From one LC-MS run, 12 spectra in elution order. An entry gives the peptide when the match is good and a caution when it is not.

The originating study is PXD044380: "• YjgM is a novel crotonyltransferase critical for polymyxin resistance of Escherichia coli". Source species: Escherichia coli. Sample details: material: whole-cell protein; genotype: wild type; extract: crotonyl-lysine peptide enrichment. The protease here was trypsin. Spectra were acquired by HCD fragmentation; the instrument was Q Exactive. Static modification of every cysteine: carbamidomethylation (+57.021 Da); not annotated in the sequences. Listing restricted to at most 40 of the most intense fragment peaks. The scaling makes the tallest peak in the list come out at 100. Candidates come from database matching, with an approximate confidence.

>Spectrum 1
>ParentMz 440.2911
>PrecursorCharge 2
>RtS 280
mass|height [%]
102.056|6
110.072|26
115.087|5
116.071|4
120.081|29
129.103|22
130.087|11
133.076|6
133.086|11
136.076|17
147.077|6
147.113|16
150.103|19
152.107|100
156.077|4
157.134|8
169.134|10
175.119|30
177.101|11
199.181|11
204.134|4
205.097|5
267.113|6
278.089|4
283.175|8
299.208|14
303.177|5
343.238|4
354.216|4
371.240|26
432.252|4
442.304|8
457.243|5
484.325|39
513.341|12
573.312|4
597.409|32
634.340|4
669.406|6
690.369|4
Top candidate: KPGLIK[Crotonyl]R (confidence 45%)
Labelled peaks: 484.33 -> y3, 597.41 -> y4, 175.12 -> y1, 371.24 -> y2, 299.21 -> y4++, 283.18 -> b3, 354.22 -> y2-NH3

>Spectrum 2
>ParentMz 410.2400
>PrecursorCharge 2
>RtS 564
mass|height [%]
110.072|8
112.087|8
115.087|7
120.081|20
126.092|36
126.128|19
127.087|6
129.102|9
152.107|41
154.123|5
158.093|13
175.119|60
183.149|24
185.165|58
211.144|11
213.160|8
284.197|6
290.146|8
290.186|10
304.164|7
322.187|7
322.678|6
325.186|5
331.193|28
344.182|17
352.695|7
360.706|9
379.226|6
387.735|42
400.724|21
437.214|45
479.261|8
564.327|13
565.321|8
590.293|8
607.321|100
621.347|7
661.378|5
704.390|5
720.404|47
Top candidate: unknown

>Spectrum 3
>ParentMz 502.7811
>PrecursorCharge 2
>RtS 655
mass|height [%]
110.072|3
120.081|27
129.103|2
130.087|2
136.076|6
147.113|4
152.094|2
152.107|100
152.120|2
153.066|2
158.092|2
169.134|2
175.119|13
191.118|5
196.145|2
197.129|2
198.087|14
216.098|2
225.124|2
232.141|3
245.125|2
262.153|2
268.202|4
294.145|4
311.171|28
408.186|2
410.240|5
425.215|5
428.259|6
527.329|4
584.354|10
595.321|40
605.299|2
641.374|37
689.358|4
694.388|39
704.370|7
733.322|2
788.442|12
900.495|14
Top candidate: no reliable match

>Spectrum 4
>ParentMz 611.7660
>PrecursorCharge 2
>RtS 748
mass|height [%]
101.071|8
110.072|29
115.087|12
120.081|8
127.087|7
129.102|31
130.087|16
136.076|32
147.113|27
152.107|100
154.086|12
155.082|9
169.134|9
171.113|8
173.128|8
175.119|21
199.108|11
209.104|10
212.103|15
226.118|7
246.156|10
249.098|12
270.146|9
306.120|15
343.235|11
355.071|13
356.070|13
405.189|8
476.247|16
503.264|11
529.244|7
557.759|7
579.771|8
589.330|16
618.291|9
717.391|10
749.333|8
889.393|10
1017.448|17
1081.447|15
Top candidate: unassigned

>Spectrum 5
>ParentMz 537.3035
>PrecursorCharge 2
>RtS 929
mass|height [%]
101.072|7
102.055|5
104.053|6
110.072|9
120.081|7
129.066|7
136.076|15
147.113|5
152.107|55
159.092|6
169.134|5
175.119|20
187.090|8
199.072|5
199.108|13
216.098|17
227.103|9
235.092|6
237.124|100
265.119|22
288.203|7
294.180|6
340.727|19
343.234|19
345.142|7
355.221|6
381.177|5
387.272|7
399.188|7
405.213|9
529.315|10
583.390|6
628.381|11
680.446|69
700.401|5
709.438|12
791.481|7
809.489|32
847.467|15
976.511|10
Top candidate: TPM[Oxidation]IRRQR (confidence 45%)
Labelled peaks: 175.12 -> y1, 199.11 -> b2, 101.07 -> immonium Q, 104.05 -> immonium M

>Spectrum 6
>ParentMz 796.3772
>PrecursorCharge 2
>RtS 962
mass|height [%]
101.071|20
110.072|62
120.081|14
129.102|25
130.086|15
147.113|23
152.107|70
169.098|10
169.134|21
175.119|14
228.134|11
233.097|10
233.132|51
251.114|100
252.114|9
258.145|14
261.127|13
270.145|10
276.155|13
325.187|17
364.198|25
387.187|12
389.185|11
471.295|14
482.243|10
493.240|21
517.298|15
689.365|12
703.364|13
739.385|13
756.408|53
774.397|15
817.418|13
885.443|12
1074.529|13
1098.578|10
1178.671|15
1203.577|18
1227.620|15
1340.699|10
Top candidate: not identified

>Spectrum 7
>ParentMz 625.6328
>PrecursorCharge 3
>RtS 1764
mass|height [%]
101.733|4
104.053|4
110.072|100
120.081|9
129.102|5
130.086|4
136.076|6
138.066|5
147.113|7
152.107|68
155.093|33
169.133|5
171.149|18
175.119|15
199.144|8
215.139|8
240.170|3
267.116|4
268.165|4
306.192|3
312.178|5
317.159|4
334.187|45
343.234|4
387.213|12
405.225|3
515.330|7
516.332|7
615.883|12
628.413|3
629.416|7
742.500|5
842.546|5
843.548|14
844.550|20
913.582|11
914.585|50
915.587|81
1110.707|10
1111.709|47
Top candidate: unknown

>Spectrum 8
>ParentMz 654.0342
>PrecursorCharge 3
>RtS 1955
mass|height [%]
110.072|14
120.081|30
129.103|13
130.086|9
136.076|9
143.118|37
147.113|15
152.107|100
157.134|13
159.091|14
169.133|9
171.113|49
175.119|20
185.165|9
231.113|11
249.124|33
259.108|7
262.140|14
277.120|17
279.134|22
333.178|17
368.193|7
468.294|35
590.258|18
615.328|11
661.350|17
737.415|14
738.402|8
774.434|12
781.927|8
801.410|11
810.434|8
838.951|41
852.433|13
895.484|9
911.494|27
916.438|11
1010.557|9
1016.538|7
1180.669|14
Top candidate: none found

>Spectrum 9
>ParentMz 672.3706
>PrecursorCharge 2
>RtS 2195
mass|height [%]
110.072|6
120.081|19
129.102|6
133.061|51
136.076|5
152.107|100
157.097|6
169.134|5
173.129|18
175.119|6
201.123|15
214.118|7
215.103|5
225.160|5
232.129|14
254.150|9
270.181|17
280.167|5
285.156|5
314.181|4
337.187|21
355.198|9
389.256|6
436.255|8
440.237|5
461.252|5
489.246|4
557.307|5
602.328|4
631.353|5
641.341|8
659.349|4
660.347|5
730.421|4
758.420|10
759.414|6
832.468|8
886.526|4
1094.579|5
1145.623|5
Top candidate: RAIRESAQGAGAR picked at isotope +1 (confidence 25%); else AK[Crotonyl]AAFGQAVREK (confidence 25%)
More than one sequence is compatible with the scan.
Labelled peaks (best match): 175.12 -> y1

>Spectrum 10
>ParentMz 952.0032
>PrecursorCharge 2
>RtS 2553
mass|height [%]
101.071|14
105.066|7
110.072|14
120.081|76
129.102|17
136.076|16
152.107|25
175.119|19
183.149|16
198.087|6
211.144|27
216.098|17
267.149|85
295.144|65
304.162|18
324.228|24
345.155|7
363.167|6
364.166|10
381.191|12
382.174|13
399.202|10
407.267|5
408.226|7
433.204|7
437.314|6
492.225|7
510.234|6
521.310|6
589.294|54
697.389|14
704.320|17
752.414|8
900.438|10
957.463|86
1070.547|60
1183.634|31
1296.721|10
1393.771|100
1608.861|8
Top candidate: unidentified

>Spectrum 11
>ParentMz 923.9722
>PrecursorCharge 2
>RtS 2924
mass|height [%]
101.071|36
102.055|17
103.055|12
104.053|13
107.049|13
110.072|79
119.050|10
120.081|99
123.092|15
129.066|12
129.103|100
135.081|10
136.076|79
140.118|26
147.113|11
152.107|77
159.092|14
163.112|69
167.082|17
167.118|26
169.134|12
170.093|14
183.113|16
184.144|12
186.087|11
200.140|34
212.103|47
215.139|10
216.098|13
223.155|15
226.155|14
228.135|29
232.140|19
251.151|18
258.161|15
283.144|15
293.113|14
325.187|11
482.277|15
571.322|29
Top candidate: not identified

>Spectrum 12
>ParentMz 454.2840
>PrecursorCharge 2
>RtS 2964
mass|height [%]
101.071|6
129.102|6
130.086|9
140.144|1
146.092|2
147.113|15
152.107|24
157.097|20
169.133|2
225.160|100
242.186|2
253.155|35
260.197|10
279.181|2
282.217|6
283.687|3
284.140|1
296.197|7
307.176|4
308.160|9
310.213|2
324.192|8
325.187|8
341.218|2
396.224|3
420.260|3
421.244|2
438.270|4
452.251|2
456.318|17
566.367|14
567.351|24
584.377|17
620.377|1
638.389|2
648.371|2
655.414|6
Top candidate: [Gln->pyro-Glu]-QK[Crotonyl]IINIK (confidence 70%)
Labelled peaks: 147.11 -> y1, 260.20 -> y2, 308.16 -> b2, 130.09 -> y1-NH3, 129.10 -> y1-H2O, 101.07 -> immonium Q, 648.37 -> b5, 421.24 -> b3, 242.19 -> y2-H2O, 620.38 -> a5